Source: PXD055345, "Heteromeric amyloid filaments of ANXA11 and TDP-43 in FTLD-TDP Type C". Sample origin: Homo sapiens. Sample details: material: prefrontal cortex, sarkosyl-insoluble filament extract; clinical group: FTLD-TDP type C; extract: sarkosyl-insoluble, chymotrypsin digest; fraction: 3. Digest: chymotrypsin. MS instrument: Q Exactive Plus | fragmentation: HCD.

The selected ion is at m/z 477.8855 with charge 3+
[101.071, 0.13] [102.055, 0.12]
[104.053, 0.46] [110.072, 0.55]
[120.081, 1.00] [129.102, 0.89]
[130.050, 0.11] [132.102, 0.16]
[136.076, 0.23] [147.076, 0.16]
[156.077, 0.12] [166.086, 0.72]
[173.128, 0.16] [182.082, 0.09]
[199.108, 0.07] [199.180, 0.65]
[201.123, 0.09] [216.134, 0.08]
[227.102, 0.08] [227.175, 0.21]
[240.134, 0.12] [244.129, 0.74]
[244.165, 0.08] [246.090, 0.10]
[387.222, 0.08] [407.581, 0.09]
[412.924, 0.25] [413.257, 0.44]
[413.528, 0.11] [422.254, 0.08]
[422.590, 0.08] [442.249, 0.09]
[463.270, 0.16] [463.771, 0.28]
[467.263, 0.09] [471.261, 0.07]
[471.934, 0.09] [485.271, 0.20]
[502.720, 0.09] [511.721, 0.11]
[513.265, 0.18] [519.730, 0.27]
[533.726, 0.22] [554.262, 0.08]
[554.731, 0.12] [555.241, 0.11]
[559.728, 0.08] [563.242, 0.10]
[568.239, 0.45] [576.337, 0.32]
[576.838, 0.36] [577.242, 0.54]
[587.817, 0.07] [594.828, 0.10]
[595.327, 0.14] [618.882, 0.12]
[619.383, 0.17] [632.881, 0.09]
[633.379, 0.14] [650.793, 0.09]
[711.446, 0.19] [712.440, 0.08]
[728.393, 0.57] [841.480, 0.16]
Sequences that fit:
1. MNEHSSRSHSIF	fairly high, 85%
Molecular formula: C59H90N20O20S
Precursor error: -1.0 ppm
Explained intensity: 29%
Cleavages seen: 4 of 11
Annotated peaks:
ion	m/z
immonium E	102.055
immonium M	104.053
immonium H	110.072
immonium F	120.081
y1	166.086
b2	246.090
b9++	533.726
b10-H2O++	568.239
b10++	577.242